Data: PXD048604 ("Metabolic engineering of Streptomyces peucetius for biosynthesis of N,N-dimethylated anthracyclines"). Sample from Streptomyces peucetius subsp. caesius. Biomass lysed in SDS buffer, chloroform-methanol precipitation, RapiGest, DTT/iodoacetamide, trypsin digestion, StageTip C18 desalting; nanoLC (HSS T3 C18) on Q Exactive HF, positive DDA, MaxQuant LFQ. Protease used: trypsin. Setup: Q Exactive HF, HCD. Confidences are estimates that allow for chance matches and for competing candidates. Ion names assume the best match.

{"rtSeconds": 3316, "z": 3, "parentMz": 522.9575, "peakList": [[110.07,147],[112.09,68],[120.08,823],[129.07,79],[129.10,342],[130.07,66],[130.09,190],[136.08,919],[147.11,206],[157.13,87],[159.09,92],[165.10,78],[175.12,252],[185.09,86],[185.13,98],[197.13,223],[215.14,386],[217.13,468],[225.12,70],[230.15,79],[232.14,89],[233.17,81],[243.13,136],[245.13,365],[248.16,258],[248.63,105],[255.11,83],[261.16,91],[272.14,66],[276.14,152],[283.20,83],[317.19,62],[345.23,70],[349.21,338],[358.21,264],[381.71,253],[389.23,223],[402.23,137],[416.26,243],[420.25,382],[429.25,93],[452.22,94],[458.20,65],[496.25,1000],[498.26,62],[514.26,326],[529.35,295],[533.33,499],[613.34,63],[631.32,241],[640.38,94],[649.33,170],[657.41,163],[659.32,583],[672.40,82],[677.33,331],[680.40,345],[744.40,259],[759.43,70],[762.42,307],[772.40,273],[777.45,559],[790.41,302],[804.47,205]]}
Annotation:
  112.09 imm(R-NH3)
  120.08 imm(F)
  129.10 y1-H2O
  130.09 y1-NH3
  136.08 imm(Y)
  147.11 y1
  157.13 internal LA-CO
  185.13 internal LA
  215.14 a2
  217.13 internal PF-CO
  225.12 b2-H2O
  230.15 y2-H2O
  233.17 internal FL-CO
  243.13 b2
  245.13 internal PF
  248.16 y2
  248.63 b4-H2O^2
  261.16 internal FL
  272.14 internal DR
  349.21 y3
  358.21 internal LPF
  389.23 y7^2
  402.23 y4-H2O
  420.25 y4
  496.25 b4-H2O
  514.26 b4
  533.33 y5
  649.33 a5
  659.32 b5-H2O
  677.33 b5
  680.40 y6
  759.43 y7-H2O
  762.42 a6
  772.40 b6-H2O
  777.45 y7
  790.41 b6
Candidate peptides:
- ELDRYLPFLATTK, probability 99%
Mods: none; Chemical formula: C73H115N17O21; Monoisotopic mass: 1565.8453 Da; Error: +3.4 ppm; Protein: Adenylosuccinate lyase (purB, A0ABY6I271); Residues the ladder does not order: E1-L2, D3-R4
Another precursor seems to contribute: ELFQLALGR (2+, m/z 523.81): y1 175.12, y2 232.14, y3 345.23, y4 416.26, y5 529.35, y6 657.41, y7 804.47